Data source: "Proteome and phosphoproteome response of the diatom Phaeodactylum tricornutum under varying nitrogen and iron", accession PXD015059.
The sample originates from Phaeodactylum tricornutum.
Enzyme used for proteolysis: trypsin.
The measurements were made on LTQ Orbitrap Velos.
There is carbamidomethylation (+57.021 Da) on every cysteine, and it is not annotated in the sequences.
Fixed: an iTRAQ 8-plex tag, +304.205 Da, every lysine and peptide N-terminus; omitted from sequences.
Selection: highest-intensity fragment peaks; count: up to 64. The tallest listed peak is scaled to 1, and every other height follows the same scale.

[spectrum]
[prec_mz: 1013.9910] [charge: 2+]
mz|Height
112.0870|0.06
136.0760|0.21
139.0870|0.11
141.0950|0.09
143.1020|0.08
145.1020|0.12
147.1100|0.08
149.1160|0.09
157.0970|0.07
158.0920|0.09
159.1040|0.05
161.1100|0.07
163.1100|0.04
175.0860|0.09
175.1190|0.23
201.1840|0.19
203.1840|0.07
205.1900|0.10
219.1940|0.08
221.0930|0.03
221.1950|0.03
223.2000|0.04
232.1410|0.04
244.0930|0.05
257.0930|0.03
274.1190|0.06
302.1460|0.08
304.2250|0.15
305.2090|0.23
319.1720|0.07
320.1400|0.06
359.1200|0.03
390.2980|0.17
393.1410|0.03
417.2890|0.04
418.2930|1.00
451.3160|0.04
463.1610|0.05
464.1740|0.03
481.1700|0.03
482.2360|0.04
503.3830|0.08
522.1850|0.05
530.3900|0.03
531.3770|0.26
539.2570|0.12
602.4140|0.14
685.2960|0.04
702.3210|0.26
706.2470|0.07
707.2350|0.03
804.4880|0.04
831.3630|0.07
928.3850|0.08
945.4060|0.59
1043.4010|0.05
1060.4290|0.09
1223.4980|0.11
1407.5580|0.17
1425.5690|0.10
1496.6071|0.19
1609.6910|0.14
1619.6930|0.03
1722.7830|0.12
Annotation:
y1: 175.1190
y2: 232.1410
y3: 319.1720
y4: 482.2360
y5: 539.2570
y6: 702.3210
y7: 831.3630
y8: 945.4060
y9: 1060.4290
y10: 1223.4980
y11: 1425.5690
y12: 1496.6071
y13: 1609.6910
b1: 418.2930
b2: 531.3770
b3: 602.4140
b4: 804.4880
y1-NH3: 158.0920
y3-NH3: 302.1460
y6-NH3: 685.2960
y8-NH3: 928.3850
y9-NH3: 1043.4010
y11-H2O: 1407.5580
a1: 390.2980
a2: 503.3830
internal-YG: 221.0930
internal-NE: 244.0930
internal-AW[+15.9949]: 274.1190
internal-DNE: 359.1200
internal-YDN: 393.1410
internal-NEYG: 464.1740
internal-W[+15.9949]YD: 481.1700
internal-YDNE: 522.1850
immonium R-NH3: 112.0870
immonium Y: 136.0760
Best match: LIAW[+15.9949]YDNEYGYSGR
ID confidence: 0.90
Close rivals: -
PTMs: oxidation on W4 | Calculated monoisotopic mass: 2025.9739 Da | Mass error: -3.2 ppm | Intensity explained: 68% | Bond coverage: 13 of 13 | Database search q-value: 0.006 | Protein match: Glyceraldehyde-3-phosphate dehydrogenase (GapC1, Q9M7R4) | Location: 349-362